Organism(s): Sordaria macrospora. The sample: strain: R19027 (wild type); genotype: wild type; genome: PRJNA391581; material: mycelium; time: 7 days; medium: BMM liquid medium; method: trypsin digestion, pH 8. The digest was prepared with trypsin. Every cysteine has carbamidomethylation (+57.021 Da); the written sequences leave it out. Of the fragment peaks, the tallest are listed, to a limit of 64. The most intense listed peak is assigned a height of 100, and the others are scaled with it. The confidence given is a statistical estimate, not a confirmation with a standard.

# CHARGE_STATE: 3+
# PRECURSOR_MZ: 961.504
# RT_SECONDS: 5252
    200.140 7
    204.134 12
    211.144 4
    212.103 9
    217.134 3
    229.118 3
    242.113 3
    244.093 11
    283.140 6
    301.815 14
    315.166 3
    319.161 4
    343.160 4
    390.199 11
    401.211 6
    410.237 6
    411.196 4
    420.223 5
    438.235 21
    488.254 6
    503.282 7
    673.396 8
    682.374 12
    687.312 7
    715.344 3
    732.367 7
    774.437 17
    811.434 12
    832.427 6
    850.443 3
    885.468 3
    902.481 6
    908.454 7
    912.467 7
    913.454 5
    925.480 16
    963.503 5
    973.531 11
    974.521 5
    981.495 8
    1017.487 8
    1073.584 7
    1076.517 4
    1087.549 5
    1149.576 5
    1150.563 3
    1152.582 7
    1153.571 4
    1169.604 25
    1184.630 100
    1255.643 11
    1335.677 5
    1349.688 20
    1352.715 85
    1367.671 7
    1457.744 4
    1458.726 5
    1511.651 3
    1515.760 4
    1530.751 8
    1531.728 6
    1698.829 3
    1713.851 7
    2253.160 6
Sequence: GPSPVPLYNPFPTYPAPNAQTGLIADGK (0.90)
Mods: none; Backbone bonds with an ion: 16 of 27; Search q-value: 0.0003; Source protein: non-specific serine/threonine protein kinase (SMACR_02237, A0A8S8ZFS3); Location: 618-645; Taxon: Sordaria macrospora
Annotated peaks: [(204.134, "y2"), (319.161, "y3"), (390.199, "y4"), (503.282, "y5"), (673.396, "y7"), (774.437, "y8"), (902.481, "y9"), (973.531, "y10"), (1184.630, "y12"), (1352.715, "y14"), (1515.760, "y15"), (242.113, "b3"), (438.235, "b5"), (811.434, "b8"), (925.480, "b9"), (1169.604, "b11"), (1530.751, "b14"), (885.468, "y9-NH3"), (1335.677, "y14-NH3"), (420.223, "b5-H2O"), (908.454, "b9-NH3"), (1152.582, "b11-NH3"), (1349.688, "b13-H2O"), (410.237, "a5"), (211.144, "int(PL)"), (212.103, "int(NP)"), (244.093, "int(ADG)"), (283.140, "int(APN)"), (411.196, "int(PNAQ)"), (488.254, "int(PLYN)"), (732.367, "int(PLYNPF)")]